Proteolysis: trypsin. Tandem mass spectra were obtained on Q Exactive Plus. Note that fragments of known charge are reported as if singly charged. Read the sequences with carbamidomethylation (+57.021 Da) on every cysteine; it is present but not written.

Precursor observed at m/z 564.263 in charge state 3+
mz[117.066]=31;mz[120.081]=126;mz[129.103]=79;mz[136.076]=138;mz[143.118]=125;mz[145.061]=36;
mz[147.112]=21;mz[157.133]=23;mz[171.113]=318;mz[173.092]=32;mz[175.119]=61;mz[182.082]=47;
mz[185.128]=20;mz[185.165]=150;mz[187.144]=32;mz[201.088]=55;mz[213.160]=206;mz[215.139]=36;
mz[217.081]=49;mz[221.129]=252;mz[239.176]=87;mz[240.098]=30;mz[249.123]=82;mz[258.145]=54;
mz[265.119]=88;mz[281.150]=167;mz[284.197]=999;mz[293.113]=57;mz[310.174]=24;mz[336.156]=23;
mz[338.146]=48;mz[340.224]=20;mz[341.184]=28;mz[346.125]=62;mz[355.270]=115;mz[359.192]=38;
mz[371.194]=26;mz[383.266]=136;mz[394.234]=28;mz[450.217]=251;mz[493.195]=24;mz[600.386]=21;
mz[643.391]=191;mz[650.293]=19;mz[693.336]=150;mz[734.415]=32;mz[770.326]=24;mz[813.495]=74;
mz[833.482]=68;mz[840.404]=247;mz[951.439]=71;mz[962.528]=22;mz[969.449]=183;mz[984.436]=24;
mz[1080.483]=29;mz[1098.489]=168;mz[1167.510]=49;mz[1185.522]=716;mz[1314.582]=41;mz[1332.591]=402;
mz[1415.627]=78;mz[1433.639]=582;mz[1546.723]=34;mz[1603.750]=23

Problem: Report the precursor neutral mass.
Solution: It is 1689.767 Da, since (m/z − 1.00728) × 3 gives that value.

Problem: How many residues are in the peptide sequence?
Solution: Residue count: 15.

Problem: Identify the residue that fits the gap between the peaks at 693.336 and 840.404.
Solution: A residue mass of 147.068, that of phenylalanine (F), matches the observed gap of 147.068.

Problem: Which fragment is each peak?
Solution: y1 +R (175.119); y4 +SGM (450.217); y6 +KD (693.336); y7 +F (840.404); y8 +E (969.449); y9 +E (1098.489); y10 +S (1185.522); y11 +F (1332.591); y12 +T (1433.639); y13 +I (1546.723); y14 +G (1603.750); b2 +SG (145.061); b3 +I (258.145); b4 +T (359.192); y8-H2O (951.439); y9-H2O (1080.483); y10-H2O (1167.510); y11-H2O (1314.582); y12-H2O (1415.627); b4-H2O (341.184); a2 (117.066); internal GI-CO (143.118); internal GI (171.113); internal IT-CO (187.144); internal IT (215.139); internal SE (217.081); internal TF-CO (221.129); internal TF (249.123); internal TFS (336.156); internal SEE (346.125); internal FSEE (493.195); immonium F (120.081)

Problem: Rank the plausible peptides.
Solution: SGITFSEEFKDSGMR (confidence 99%)

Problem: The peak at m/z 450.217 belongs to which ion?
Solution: Peak at m/z 450.217, assigned y4: the last 4 residues (SGMR), charge 1+.